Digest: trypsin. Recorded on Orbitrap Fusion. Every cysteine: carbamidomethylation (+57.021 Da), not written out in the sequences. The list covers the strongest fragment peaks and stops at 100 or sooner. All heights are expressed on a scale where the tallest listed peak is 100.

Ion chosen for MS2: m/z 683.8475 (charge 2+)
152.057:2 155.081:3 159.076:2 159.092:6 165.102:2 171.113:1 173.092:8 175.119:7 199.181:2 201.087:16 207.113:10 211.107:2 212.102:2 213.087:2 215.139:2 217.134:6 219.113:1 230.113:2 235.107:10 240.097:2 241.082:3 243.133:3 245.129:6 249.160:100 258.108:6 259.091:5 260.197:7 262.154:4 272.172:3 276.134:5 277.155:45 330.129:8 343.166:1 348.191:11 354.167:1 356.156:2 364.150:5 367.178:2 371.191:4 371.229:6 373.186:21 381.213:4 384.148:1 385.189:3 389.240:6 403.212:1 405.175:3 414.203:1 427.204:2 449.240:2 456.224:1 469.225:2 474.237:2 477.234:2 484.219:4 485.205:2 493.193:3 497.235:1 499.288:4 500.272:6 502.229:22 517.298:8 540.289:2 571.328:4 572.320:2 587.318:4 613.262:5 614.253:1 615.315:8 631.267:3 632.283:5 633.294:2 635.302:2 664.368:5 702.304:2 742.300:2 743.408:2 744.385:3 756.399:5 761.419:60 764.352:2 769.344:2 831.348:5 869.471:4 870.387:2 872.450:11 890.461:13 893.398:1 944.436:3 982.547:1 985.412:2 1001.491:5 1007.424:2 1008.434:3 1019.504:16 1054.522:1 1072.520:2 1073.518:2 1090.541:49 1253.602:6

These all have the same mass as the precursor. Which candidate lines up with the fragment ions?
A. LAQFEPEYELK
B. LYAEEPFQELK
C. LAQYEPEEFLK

B fits best.

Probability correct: 99%
Assignments:
260.197  y2
389.240  y3
517.298  y4
664.368  y5
761.419  y6
381.213  y6 2+
890.461  y7
1019.504  y8
1090.541  y9
1253.602  y10
277.155  b2
348.191  b3
477.234  b4
371.229  y3-H2O
499.288  y4-H2O
500.272  y4-NH3
743.408  y6-H2O
744.385  y6-NH3
872.450  y7-H2O
1001.491  y8-H2O
1073.518  y9-NH3
249.160  a2
449.240  a4
173.092  internal-AE-CO
201.087  internal-AE
207.113  internal-YA-CO
215.139  internal-EL-CO
217.134  internal-PF-CO
230.113  internal-QE-CO
235.107  internal-YA
240.097  internal-QE-H2O
241.082  internal-EE-H2O
243.133  internal-EL
245.129  internal-PF
258.108  internal-QE
259.091  internal-EE
276.134  internal-FQ
330.129  internal-AEE
364.150  internal-YAE
371.191  internal-QEL
373.186  internal-PFQ
405.175  internal-FQE
493.193  internal-YAEE
502.229  internal-EPFQ
615.315  internal-PFQEL